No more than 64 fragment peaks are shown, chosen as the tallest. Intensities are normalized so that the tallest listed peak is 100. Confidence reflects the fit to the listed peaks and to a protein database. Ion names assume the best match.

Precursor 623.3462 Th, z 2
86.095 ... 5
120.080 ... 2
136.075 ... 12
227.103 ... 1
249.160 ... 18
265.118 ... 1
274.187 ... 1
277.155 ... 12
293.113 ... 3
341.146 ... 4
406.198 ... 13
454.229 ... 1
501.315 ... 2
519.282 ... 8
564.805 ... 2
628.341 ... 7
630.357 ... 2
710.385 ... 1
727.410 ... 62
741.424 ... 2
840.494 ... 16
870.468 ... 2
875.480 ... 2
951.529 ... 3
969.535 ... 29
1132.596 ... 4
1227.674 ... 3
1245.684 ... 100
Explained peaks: y(2) 274.187 | y(4) 501.315 | y(5) 630.357 | y(6) 727.410 | y(7) 840.494 | y(8) 969.535 | y(9) 1132.596 | b(2) 277.155 | b(3) 406.198 | b(4) 519.282 | b(9)^2+ 564.805 | y(6)-NH3 710.385 | y(8)-H2O 951.529 | a(2) 249.160 | parent 1245.684 | internal-PE 227.103 | internal-YE-CO 265.118 | internal-YE 293.113 | internal-PEN 341.146 | internal-LPEN 454.229 | imm. L/I 86.095 | imm. Y 136.075
Candidates, best first:
- LYELPENIRV, almost certain
Mods: none; Molecular formula: C57H92N14O17; Calculated mass: 1244.6765 Da; Precursor error: +1.1 ppm; Share of listed intensity explained: 94%; Bond coverage: 8 of 9; Protein: Splicing factor C9orf78 (C9orf78, Q9NZ63); Residues: 146-155; Protein's organism: Homo sapiens

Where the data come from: Species of origin: Homo sapiens. Digestion enzyme: none used. Spectra were acquired on Orbitrap Fusion.